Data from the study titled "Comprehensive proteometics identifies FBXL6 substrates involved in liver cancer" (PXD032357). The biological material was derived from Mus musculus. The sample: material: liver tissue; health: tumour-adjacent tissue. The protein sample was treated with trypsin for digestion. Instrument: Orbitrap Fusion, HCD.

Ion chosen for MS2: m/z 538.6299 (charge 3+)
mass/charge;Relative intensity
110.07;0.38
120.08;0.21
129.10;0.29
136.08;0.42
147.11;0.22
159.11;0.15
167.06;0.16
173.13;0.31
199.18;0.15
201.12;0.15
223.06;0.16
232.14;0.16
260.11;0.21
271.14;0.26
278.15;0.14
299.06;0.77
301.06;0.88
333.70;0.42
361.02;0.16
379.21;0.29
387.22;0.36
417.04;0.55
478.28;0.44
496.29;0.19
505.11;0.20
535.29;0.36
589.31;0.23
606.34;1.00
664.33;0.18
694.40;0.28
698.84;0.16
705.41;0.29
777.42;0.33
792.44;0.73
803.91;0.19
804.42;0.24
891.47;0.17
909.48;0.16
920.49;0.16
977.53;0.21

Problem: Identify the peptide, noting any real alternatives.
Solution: PSK(+114.04)GPLQSVQVFGR, confident

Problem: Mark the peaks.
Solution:
mz,ion
120.08,immonium F
232.14,y2
379.21,y3
478.28,y4
589.31,y5-NH3
606.34,y5
705.41,y6
792.44,y7
891.47,b8-H2O
909.48,b8
920.49,y8